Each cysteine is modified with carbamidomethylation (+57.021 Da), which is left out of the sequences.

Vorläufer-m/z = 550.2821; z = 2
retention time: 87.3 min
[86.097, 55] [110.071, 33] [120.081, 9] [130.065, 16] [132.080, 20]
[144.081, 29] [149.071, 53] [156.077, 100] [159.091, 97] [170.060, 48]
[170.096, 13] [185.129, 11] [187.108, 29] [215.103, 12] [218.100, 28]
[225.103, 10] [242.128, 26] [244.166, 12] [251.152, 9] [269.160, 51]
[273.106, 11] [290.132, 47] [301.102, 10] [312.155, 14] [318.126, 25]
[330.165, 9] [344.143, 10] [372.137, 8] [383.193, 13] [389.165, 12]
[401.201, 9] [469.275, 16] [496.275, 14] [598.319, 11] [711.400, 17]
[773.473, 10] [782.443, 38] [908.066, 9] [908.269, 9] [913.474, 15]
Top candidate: WMALESILH
Match confidence: 0.99
Modifications: none; Molecular formula: C51H78N12O13S; Calculated mass: 1098.5532 Da; Share of listed intensity explained: 59%; Cleavages seen: 7 of 8; Source protein: Epidermal growth factor receptor (EGFR, P00533); Position in protein: 880-888; Neutral mass: 1098.550 Da
Ions assigned:
y1+	156.077
y2+	269.160
y4+	469.275
y5+	598.319
y6+	711.400
y7+	782.443
y8+	913.474
b2+	318.126
b3+	389.165
y2-H2O+	251.152
a2+	290.132
int AL	185.129
int LES-H2O	312.155
int LES	330.165
int ALES	401.201
Imm-L/I	86.097
Imm-H	110.071
Imm-W	159.091

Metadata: The sample is from Homo sapiens. Experimental condition: material: cells; genotype: EGFR T1041A; extract: EGFR immunoprecipitate; method: AP-MS, Q Exactive. The peptide ions were fragmented by HCD.